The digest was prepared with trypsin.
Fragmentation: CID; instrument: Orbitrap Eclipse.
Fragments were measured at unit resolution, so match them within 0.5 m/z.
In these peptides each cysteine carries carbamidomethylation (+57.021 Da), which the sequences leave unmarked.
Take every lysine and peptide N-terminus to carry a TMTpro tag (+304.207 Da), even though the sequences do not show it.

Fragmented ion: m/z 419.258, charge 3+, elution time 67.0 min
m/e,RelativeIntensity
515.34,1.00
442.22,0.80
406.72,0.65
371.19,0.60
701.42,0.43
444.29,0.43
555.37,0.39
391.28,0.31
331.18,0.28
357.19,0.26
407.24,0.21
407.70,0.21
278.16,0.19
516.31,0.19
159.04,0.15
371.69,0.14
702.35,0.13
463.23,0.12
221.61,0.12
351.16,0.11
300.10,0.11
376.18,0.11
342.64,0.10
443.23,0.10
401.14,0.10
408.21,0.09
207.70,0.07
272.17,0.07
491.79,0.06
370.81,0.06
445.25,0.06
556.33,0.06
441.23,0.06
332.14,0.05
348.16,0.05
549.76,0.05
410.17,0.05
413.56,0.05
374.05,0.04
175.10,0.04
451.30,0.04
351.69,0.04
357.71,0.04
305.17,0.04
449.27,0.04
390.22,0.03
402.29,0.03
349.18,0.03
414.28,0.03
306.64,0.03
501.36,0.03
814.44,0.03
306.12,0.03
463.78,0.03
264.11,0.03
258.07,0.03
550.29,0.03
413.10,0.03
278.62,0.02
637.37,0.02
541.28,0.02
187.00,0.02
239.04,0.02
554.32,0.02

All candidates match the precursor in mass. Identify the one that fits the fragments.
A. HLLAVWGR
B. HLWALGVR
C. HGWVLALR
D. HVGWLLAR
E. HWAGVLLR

Best fit: B
The counts of b and y ions that match are 10 for A, 18 for B, 7 for C, 8 for D and 7 for E.

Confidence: 99%
Peak assignments:
ion	m/z
y5	515.34
b1	442.22
b4 2+	406.72
b3 2+	371.19
y6	701.42
y4	444.29
b2	555.37
y3	331.18
b2 2+	278.16
y5 13C	516.31
Imm-W	159.04
y6 13C	702.35
b5 2+	463.23
b1 2+	221.61
y6 2+	351.16
b1 13C	443.23
b6 2+	491.79
y4 13C	445.25
b2 13C	556.33
y1	175.10
a1	414.28
y7	814.44